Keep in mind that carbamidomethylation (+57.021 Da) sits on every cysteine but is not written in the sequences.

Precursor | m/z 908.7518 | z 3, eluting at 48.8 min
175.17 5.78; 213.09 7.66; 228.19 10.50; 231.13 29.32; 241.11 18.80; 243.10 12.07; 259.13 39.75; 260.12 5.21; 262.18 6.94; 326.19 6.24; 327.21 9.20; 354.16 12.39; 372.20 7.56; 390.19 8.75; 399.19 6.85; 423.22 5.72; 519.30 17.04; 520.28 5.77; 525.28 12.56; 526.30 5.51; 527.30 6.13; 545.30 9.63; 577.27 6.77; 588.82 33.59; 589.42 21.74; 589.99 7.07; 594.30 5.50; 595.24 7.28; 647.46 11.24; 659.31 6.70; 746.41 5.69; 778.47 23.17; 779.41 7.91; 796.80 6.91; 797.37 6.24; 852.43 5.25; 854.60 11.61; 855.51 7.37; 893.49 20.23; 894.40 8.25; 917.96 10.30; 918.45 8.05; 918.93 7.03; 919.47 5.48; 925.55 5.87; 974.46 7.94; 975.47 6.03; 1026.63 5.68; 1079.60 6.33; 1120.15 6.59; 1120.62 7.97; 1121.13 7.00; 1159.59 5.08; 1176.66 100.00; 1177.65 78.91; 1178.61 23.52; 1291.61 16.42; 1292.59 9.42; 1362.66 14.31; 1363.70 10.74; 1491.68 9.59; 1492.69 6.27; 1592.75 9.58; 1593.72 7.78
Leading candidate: EELNGSFLNQTEADPSVDMKEQSR
Est. probability: 0.99
PTMs: none | Calculated monoisotopic mass: 2723.2345 Da | Intensity explained: 66% | Taxon: Mus musculus | Residues whose order the peaks leave open: L3-N4, G5-L8, N9-Q10, E12-A13, S16-V17
Marked peaks:
y1: 175.17
y2: 262.18
y3: 390.19
y4: 519.30
y5: 647.46
y6: 778.47
y7: 893.49
y9: 1079.60
y10: 1176.66
y10(2+): 588.82
y11: 1291.61
y13: 1491.68
y13(2+): 746.41
y14: 1592.75
y14(2+): 796.80
y16(2+): 917.96
y20(2+): 1120.15
b2: 259.13
b2-H2O: 241.11
b3-H2O: 354.16
b5-H2O: 525.28
a2: 231.13
y12 or b12: 1362.66
y4+i: 520.28
y6+i: 779.41
y7+i: 894.40
y10+i: 1177.65
y11+i: 1292.59
y13+i: 1492.69
y14+i: 1593.72

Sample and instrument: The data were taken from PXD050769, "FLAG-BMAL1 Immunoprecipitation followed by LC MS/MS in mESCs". Biological source: Mus musculus. Conditions of this sample: strain: embryonic stem cells; material: nuclear extract; genotype: FLAG-BMAL1 expressing; treatment: anti-FLAG immunoprecipitation; extract: anti-FLAG pull-down, on-bead tryptic digest. Digestion was done with trypsin. Fragmentation: HCD; instrument: LTQ Orbitrap. MS2 resolution: low (0.5 m/z tolerance).